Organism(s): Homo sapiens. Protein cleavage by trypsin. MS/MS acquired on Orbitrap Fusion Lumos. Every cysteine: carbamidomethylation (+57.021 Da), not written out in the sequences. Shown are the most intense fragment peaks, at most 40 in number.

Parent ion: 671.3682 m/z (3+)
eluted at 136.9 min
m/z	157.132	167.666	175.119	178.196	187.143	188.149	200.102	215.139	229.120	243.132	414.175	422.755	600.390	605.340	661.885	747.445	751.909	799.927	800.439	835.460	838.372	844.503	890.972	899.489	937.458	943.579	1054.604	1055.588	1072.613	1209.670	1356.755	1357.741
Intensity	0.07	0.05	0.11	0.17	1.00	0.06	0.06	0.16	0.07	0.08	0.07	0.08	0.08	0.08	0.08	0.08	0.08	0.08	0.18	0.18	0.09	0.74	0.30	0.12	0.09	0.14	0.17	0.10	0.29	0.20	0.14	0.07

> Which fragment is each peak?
[(175.119, "y1"), (187.143, "a2"), (188.149, "a2 isotope"), (200.102, "internal QA"), (215.139, "b2"), (229.120, "internal T[+27.9949]V"), (243.132, "internal LE"), (414.175, "internal EFH"), (422.755, "y7 2+"), (600.390, "y5"), (605.340, "y10 2+"), (747.445, "y6"), (799.927, "y13 2+"), (835.460, "y14 2+"), (844.503, "y7"), (890.972, "y15-NH3 2+"), (899.489, "y15 2+"), (943.579, "y8"), (1054.604, "y9-H2O"), (1055.588, "y9-NH3"), (1072.613, "y9"), (1209.670, "y10"), (1356.755, "y11")]

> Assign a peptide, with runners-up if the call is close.
TLQALEFHT[+27.9949]VPFQLLAR (90%)